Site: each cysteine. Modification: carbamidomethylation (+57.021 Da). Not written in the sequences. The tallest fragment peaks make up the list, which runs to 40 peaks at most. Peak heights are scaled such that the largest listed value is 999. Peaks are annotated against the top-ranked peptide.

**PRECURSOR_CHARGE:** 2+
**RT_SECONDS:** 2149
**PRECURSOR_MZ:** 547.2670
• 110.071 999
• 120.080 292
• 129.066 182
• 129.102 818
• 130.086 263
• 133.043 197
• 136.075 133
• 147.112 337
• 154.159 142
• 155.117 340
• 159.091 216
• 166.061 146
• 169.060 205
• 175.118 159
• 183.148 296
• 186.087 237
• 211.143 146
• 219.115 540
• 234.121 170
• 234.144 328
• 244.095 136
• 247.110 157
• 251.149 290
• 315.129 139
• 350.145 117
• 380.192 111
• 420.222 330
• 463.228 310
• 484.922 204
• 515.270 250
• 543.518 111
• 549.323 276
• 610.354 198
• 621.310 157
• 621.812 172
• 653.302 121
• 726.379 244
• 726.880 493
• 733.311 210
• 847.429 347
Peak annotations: 129.102 is y1-H2O, 130.086 is y1-NH3, 147.112 is y1, 159.091 is immonium W, 219.115 is a2, 234.144 is y2, 247.110 is b2, 315.129 is internal-DQA, 420.222 is y3, 515.270 is precursor-CH4SO++, 847.429 is y7
Proposed peptide: M[+15.9949]VDQAIWSK
Estimated probability: 99%
Modified residues: oxidation on M1 | Theoretical neutral mass: 1092.5274 Da | Precursor error: -7.2 ppm | Intensity explained: 35% | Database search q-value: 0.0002 | Protein match: Actin-related protein 8 (ACTR8, Q9H981) | Location: 112-120

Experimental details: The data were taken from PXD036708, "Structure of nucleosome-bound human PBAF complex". The sample was taken from Homo sapiens. Structural study of the recombinant 13-subunit human PBAF chromatin remodeling complex bound to an in vitro acetylated nucleosome in the ADP-BeF3 state. Cross-linking mass spectrometry of the PBAF-nucleosome complex supported cryo-EM model building; the three runs are repeat injections of one cross-linked sample. Sample conditions: strain: Expi293F; material: purified recombinant PBAF complex bound to acetylated nucleosome; treatment: DSS cross-linking with ADP-BeF3. The protease here was trypsin. Data were collected with HCD fragmentation on Q Exactive.